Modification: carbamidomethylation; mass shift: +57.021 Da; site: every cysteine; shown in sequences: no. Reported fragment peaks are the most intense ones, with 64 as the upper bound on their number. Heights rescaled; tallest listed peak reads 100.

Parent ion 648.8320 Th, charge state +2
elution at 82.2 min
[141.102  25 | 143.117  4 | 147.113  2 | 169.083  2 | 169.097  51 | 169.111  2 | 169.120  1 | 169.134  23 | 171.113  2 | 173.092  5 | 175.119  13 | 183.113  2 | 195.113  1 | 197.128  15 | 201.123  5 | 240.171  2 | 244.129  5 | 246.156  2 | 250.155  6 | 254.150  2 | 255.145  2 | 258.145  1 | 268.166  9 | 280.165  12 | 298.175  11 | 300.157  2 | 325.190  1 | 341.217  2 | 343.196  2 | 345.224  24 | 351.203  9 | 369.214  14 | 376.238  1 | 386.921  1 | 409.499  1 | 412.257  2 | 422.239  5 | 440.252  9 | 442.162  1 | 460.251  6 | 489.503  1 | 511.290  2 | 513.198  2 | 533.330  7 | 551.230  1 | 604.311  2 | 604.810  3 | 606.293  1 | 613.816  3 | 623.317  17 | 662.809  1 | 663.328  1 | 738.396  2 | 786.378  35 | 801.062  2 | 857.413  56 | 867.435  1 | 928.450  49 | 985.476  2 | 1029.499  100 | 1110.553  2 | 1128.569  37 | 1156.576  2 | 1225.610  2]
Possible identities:
* APVTAAYYDVAR [99%]
Chemical formula: C59H89N15O18
Precursor error: -1.2 ppm
Matched intensity: 93%
Backbone bonds with an ion: 11 of 11
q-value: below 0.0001
Residues whose order the peaks leave open: none
Peak annotations:
[141.102  25 a2 | 143.117  4 internal-VA-CO | 147.113  2 ? | 169.083  2 ? | 169.097  51 b2 | 169.111  2 ? | 169.120  1 ? | 169.134  23 internal-PV-CO | 171.113  2 internal-VA | 173.092  5 internal-TA | 175.119  13 y1 | 183.113  2 internal-VT-H2O | 195.113  1 ? | 197.128  15 internal-PV | 201.123  5 internal-VT | 240.171  2 a3 | 244.129  5 internal-TAA | 246.156  2 y2 | 250.155  6 b3-H2O | 254.150  2 ? | 255.145  2 ? | 258.145  1 ? | 268.166  9 b3 | 280.165  12 internal-PVT-H2O | 298.175  11 internal-PVT | 300.157  2 ? | 325.190  1 ? | 341.217  2 a4 | 343.196  2 internal-VTAA | 345.224  24 y3 | 351.203  9 b4-H2O | 369.214  14 b4 | 376.238  1 ? | 386.921  1 ? | 409.499  1 ? | 412.257  2 a5 | 422.239  5 b5-H2O | 440.252  9 b5 | 442.162  1 internal-YYD | 460.251  6 y4 | 489.503  1 ? | 511.290  2 b6 | 513.198  2 internal-AYYD | 533.330  7 ? | 551.230  1 ? | 604.311  2 y11-H2O++ | 604.810  3 y11-H2O++ 13C | 606.293  1 y5-NH3 | 613.816  3 ? | 623.317  17 y5 | 662.809  1 ? | 663.328  1 ? | 738.396  2 ? | 786.378  35 y6 | 801.062  2 ? | 857.413  56 y7 | 867.435  1 ? | 928.450  49 y8 | 985.476  2 ? | 1029.499  100 y9 | 1110.553  2 y10-H2O | 1128.569  37 y10 | 1156.576  2 ? | 1225.610  2 y11]

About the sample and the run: Conditions of this sample: organism: Bdellovibrio bacteriovorus; material: cells; extract: whole cell extract; method: Q Exactive, HCD, 120 min gradient. Digestion of the proteins employed trypsin. The method of fragmentation was HCD.